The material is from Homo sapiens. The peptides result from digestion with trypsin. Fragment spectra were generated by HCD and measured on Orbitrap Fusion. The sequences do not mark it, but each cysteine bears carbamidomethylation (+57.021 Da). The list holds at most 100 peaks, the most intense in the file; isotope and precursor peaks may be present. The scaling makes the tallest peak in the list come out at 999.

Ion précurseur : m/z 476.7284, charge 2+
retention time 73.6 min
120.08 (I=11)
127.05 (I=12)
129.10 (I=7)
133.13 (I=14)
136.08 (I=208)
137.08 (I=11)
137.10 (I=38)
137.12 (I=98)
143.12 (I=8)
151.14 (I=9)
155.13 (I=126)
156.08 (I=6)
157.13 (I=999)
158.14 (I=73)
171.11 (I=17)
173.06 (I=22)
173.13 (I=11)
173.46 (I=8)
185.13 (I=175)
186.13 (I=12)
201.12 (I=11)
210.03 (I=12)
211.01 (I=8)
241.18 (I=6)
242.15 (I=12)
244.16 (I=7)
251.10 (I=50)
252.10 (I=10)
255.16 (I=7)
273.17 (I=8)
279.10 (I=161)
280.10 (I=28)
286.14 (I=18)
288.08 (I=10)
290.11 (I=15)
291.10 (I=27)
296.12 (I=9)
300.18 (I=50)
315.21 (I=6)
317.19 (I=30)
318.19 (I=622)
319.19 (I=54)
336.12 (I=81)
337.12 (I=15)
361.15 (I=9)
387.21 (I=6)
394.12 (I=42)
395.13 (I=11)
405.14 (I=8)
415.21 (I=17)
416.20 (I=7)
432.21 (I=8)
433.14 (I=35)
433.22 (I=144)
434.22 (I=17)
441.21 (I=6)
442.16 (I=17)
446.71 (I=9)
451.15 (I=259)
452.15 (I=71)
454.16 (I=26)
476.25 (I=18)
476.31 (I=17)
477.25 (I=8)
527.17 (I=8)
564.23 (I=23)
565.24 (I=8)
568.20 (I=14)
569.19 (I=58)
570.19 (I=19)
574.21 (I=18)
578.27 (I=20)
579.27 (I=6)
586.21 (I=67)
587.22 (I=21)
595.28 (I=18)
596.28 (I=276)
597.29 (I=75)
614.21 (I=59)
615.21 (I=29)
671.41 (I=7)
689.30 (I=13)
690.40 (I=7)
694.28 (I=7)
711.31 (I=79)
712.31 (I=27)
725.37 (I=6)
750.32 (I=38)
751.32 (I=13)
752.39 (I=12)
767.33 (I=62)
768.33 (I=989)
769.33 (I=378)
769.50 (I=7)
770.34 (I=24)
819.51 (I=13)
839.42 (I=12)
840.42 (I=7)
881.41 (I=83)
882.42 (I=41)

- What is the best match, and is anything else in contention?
  ALGDYDYK[+8.0142] [0.99]

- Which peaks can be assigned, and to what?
  Imm-Y	136.08
Imm-Y isotope	137.08
y1-H2O	137.12
int LG-CO	143.12
y1	155.13
a2	157.13
a2 isotope	158.14
int LG	171.11
int GD	173.06
b2	185.13
b2 isotope	186.13
b3	242.15
int DY-CO	251.10
int DY-CO isotope	252.10
int DY	279.10
int DY isotope	280.10
int LGD	286.14
y2-H2O	300.18
y2	318.19
y2 isotope	319.19
int GDY	336.12
int GDY isotope	337.12
int DYD	394.12
int DYD isotope	395.13
y3-H2O	415.21
y3-NH3	416.20
y3	433.22
y3 isotope	434.22
y7++	441.21
int YDY	442.16
int GDYD	451.15
int GDYD isotope	452.15
y4-H2O	578.27
y4	596.28
y4 isotope	597.29
y5-NH3	694.28
y5	711.31
y5 isotope	712.31
y6-H2O	750.32
y6-H2O isotope	751.32
y6	768.33
y6 isotope	769.33
y6 2nd isotope	770.34
y7	881.41
y7 isotope	882.42

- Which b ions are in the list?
  b2 and b3.